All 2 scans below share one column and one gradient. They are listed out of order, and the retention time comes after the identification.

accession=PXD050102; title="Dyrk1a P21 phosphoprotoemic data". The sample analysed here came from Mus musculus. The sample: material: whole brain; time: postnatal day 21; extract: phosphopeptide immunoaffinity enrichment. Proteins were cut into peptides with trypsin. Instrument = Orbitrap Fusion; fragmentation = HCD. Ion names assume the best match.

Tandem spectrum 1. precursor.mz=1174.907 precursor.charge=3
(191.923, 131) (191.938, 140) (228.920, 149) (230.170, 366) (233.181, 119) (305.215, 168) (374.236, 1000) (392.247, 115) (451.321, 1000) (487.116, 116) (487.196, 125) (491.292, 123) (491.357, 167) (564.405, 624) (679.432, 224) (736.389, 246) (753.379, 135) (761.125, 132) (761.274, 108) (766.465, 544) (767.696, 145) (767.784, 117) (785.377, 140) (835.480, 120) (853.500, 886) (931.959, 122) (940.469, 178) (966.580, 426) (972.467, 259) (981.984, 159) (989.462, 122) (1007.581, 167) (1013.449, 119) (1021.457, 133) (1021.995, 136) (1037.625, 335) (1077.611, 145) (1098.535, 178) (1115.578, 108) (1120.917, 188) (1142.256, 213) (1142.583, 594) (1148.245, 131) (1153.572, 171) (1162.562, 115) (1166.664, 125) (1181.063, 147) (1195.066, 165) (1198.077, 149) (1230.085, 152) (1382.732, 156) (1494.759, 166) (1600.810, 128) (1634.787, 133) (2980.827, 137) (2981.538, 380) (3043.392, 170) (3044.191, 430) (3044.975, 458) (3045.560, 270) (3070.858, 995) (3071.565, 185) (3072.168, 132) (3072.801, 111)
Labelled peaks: 451.321 [y1 +K(+304.21)]; 564.405 [y2 +I]; 679.432 [y3 +D]; 766.465 [y4 +S]; 853.500 [y5 +S]; 966.580 [y6 +L]; 1037.625 [y7 +A]; 1166.664 [y8 +E]; 1382.732 [y10 +SE]; 785.377 [b10(2+)]; 1021.457 [b14(2+)]; 835.480 [y5-H2O]; 736.389 [b10-H3PO4(2+)]; 1600.810 [b11-H3PO4]; 1634.787 [b11-CH4SO]; 972.467 [b14-H3PO4(2+)]; 1021.995 [b15-H3PO4(2+)]; 1230.085 [b19-H3PO4(2+)]; 1142.256 [precursor-H3PO4(3+)]; 1153.572 [precursor-CH4SO(3+)]; 305.215 [tag ion]; 1142.583 [precursor-H3PO4(3+) isotope]
ID: (+304.21)-S(+79.97)PQRPFPM(+15.99)IDENNDVSEEALSSDIK(+304.21)
Confidence: secure, 99%
Other contenders: none in contention
Recorded at 106.9 min

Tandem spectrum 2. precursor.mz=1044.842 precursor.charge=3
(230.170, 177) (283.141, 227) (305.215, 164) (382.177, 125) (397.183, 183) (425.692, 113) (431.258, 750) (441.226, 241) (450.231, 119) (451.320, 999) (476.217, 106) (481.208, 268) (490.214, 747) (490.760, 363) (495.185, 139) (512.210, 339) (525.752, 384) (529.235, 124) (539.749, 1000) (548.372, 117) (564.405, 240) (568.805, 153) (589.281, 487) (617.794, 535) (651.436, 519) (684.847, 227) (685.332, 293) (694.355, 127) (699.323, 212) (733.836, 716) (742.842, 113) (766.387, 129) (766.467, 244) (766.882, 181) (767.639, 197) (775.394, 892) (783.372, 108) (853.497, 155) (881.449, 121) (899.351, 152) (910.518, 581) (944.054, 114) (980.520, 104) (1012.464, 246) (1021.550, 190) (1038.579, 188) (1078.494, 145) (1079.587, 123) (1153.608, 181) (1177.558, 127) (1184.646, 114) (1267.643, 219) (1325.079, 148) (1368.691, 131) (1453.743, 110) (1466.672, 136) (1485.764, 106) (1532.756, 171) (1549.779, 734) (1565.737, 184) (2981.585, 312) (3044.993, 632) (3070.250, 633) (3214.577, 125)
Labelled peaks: 451.320 [y1 +K(+304.21)]; 564.405 [y2 +I]; 651.436 [y3 +S]; 766.467 [y4 +D]; 853.497 [y5 +S]; 910.518 [y6 +G]; 1038.579 [y7 +Q]; 1153.608 [y8 +D]; 1267.643 [y9 +N]; 1549.779 [y12 +PGQ]; 775.394 [y12(2+)]; 529.235 [b2 +(+304.21)-GS(+79.97)]; 382.177 [b4(2+) +PH]; 425.692 [b5(2+) +S]; 490.214 [b6(2+) +E]; 1078.494 [b7 +V]; 539.749 [b7(2+)]; 1177.558 [b8 +V]; 589.281 [b8(2+)]; 617.794 [b9(2+) +G]; 699.323 [b10(2+) +Y]; 742.842 [b11(2+) +S]; 1021.550 [y7-NH3]; 1532.756 [y12-NH3]; 766.387 [y12-H2O(2+)]; 766.882 [y12-NH3(2+)]; 431.258 [b2-H3PO4]; 881.449 [b6-H3PO4]; 441.226 [b6-H3PO4(2+)]; 481.208 [b6-H2O(2+)]; 980.520 [b7-H3PO4]; 490.760 [b7-H3PO4(2+)]; 1079.587 [b8-H3PO4]; 568.805 [b9-H3PO4(2+)]; 1466.672 [b11-H2O]; 733.836 [b11-H2O(2+)]; 1485.764 [b12-H3PO4]; 1565.737 [b12-H2O]; 783.372 [b12-H2O(2+)]; 283.141 [PGQ internal]; 397.183 [PGQN internal]; 512.210 [PGQND internal]; 305.215 [tag ion]
ID: (+304.21)-GS(+79.97)PHSEVVGYSVPGQNDQGSDSIK(+304.21)
Confidence: secure, 99%
Other contenders: none in contention
Recorded at 72.9 min